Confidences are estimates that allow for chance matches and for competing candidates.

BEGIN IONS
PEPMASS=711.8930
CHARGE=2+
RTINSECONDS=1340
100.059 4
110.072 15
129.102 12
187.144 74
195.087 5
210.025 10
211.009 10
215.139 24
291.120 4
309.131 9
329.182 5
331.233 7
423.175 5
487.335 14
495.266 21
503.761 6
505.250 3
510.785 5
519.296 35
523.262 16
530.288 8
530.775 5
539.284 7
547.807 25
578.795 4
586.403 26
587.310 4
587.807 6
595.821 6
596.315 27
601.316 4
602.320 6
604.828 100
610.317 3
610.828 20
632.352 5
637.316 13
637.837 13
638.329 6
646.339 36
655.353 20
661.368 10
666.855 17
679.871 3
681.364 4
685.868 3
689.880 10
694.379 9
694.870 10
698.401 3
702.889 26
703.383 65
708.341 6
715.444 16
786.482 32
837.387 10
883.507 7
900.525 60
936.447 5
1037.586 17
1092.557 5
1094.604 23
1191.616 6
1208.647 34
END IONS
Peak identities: 110.072 = H immonium | 187.144 = a2 | 195.087 = internal GH | 215.139 = b2 | 309.131 = internal NGH | 329.182 = b3 | 331.233 = y3 | 423.175 = internal NGHN | 487.335 = y4 | 495.266 = a5 | 505.250 = b5-H2O | 510.785 = y9-NH3++ | 519.296 = y9++ | 523.262 = b5 | 547.807 = y10++ | 586.403 = y5 | 595.821 = y11-H2O++ | 596.315 = y11-NH3++ | 602.320 = b11-NH3++ | 604.828 = y11++ | 610.828 = b11++ | 637.837 = b12-NH3++ | 661.368 = y12++ | 702.889 = precursor-H2O++ | 703.383 = precursor-NH3++ | 708.341 = b7 | 715.444 = y6 | 786.482 = y7 | 837.387 = b8 | 883.507 = y8-NH3 | 900.525 = y8 | 936.447 = b9 | 1037.586 = y9 | 1092.557 = b10 | 1094.604 = y10 | 1191.616 = y11-NH3 | 1208.647 = y11
Peptide matches:
- TINGHNAEVRKAL	0.99
Chemical formula: C60H103N21O19
Error: -1.7 ppm
Share of listed intensity explained: 78%
Stretches of unproven order: A12-L13

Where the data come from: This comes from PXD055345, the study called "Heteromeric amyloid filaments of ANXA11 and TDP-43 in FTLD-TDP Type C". This one is from Homo sapiens. Experimental condition: material: prefrontal cortex, sarkosyl-insoluble filament extract; clinical group: FTLD-TDP type C; extract: sarkosyl-insoluble, chymotrypsin digest; fraction: 2. The proteins were cleaved with chymotrypsin. Measured on Q Exactive Plus (HCD).